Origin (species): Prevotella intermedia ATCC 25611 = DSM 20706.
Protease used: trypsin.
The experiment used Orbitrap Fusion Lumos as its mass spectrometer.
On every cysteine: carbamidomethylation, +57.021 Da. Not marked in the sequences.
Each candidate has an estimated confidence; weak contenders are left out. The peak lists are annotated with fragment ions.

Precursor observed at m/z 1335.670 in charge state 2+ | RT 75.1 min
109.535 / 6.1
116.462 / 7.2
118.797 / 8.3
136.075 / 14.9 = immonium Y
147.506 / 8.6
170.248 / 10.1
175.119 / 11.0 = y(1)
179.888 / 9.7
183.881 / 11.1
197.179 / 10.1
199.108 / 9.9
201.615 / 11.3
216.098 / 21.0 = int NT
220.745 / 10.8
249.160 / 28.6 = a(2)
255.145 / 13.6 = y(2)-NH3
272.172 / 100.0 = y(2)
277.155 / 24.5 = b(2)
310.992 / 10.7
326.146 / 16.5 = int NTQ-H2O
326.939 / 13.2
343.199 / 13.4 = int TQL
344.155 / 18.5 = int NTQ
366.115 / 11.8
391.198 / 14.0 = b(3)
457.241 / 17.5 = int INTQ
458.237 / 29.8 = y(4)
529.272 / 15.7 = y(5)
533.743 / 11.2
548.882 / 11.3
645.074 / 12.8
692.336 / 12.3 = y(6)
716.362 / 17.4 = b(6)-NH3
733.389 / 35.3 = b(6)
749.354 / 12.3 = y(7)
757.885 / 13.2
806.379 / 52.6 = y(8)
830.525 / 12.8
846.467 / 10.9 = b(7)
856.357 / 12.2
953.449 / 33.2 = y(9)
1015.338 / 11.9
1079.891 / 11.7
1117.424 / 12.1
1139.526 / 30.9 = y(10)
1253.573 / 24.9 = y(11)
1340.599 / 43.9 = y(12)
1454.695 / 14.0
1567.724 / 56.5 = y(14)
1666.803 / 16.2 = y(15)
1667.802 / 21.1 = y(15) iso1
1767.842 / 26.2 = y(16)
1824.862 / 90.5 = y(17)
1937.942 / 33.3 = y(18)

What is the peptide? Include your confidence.
* YINTQLLGTVNLSNWFGGYAGEPR (99%)

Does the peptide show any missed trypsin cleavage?
Missed cleavages: none.

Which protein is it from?
OmpA family protein (CLI71_07810, A0A2A6EE60), residues 92 to 115 (not unique: other genes encoding it, 1).

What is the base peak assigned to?
Peak at m/z 272.172, assigned y(2): the last 2 residues (PR), charge 1+.

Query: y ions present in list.
y1, y2, y4, y5, y6, y7, y8, y9, y10, y11, y12, y14, y15, y16, y17 and y18.